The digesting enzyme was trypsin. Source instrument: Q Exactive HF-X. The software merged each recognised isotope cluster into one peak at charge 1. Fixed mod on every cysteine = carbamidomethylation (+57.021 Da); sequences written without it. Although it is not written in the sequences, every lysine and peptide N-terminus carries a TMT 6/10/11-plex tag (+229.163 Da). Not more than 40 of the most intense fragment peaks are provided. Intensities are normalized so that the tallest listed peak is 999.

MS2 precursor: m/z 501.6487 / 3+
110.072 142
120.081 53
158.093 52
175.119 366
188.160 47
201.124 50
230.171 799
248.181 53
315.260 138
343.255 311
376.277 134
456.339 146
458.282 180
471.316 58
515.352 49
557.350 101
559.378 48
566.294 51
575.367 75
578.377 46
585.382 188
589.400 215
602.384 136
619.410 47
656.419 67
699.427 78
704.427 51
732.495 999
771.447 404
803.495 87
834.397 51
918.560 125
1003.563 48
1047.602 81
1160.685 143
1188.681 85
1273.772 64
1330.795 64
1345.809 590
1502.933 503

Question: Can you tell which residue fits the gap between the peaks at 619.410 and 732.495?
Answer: The observed gap, 113.085, agrees with the residue mass of leucine or isoleucine (L/I), 113.084.

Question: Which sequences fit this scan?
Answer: LIEADISKR
P(correct): 99%

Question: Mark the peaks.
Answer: 732.495 (y4) | 230.171 (whole tag) | 1502.933 (precursor) | 771.447 (b5) | 175.119 (y1) | 343.255 (b1) | 585.382 (b3) | 456.339 (b2) | 1160.685 (y8) | 315.260 (a1) | 602.384 (y3-NH3) | 918.560 (y6) | 1047.602 (y7) | 656.419 (b4) | 158.093 (y1-NH3) | 201.124 (int IS) | 515.352 (y2-NH3) | 619.410 (y3)

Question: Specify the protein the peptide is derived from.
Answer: CDK5 regulatory subunit-associated protein 3 (CDK5RAP3, Q96JB5), residues 485 to 493.

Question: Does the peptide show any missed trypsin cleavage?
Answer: Cleavage was missed after K8, for a total of 1.

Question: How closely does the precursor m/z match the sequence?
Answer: By calculation the m/z is 501.6484, which means an error of +0.6 ppm.